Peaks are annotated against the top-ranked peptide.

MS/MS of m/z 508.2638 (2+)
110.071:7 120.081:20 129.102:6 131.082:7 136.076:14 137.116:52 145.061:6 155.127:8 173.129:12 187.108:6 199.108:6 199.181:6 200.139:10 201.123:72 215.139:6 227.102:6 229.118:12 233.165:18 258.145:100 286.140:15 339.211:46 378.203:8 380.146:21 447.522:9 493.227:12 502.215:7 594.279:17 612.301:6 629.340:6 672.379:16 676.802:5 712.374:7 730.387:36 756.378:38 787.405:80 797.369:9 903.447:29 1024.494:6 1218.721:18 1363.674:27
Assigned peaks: y1 155.127; y3 339.211; y6 672.379; y7 787.405; b2 229.118; y1-18 137.116; a2 201.123; F immonium 120.081
Top hit: DIDSFVPSK(+8.01) (99%)
Modified residues: a heavy SILAC label on K9 | Mass error: +1.7 ppm | Cleavages seen: 4 of 8 | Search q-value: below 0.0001 | Source protein: Dihydrolipoyllysine-residue acetyltransferase component of pyruvate dehydrogenase complex, mitochondrial (DLAT, P10515) | Species: Homo sapiens | Observed mass: 1014.513 Da

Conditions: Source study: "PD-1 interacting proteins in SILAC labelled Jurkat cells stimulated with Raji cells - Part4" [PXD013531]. The biological material was derived from Homo sapiens. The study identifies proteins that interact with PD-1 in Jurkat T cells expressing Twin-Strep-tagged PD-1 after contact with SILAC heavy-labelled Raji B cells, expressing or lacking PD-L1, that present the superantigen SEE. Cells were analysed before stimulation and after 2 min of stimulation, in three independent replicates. Sample conditions: strain: Jurkat T cells with heavy-labelled Raji B cells; material: PD-1-OST affinity-purified complexes from cell lysate; extract: Strep-Tactin affinity purification. The protease here was trypsin. MS/MS acquired on Orbitrap Fusion Lumos. Fragment peaks have been charge-reduced to 1+ wherever their charge could be determined.